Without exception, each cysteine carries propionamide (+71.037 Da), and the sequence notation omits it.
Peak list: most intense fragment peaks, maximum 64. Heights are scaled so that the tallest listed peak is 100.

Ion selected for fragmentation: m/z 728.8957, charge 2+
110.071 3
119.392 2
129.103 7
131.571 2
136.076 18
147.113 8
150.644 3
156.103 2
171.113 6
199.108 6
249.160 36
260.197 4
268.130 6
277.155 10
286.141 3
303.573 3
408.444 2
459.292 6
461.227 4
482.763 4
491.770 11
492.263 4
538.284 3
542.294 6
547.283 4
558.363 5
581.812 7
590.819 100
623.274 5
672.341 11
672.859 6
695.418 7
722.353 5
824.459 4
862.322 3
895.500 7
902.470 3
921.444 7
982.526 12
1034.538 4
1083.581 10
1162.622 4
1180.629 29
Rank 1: IYPTSAEHVGAALK (confidence 99%)
Calculated monoisotopic mass: 1455.7722 Da
Mass error: +3.2 ppm
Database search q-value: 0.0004
Source protein: Mitochondrial peptide methionine sulfoxide reductase (MSRA, P54149)
Residues: 159-172
Neutral mass: 1455.777 Da
Cleavage: one end was not made by the enzyme
Assigned peaks: y1 +K = 147.113, y2 +L = 260.197, y5 +GAA = 459.292, y6 +V = 558.363, y7 +H = 695.418, y8 +E = 824.459, y9 +A = 895.500, y10 +S = 982.526, y10^2+ = 491.770, y11 +T = 1083.581, y11^2+ = 542.294, y12 +P = 1180.629, y12^2+ = 590.819, b2 +IY = 277.155, y1-18 = 129.103, y10-18^2+ = 482.763, y12-18 = 1162.622, y12-18^2+ = 581.812, a2 = 249.160, internal PT-28 = 171.113, internal PT = 199.108, internal PTS-18 = 268.130, internal PTS = 286.141, internal PTSAEH = 623.274, H immonium = 110.071, Y immonium = 136.076

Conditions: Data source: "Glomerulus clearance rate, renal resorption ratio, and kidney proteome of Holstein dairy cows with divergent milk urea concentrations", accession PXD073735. In terms of species, the sample is from Bos taurus. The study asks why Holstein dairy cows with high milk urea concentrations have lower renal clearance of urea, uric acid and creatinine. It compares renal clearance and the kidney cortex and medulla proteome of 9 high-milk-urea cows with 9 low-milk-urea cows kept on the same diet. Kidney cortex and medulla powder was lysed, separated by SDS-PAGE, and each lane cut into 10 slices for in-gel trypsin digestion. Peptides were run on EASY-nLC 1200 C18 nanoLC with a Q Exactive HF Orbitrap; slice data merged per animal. Sample details: strain: German Holstein; material: kidney cortex and medulla; medium: total mixed ration, 15% crude protein. Digest: trypsin. MS/MS acquired on Q Exactive HF.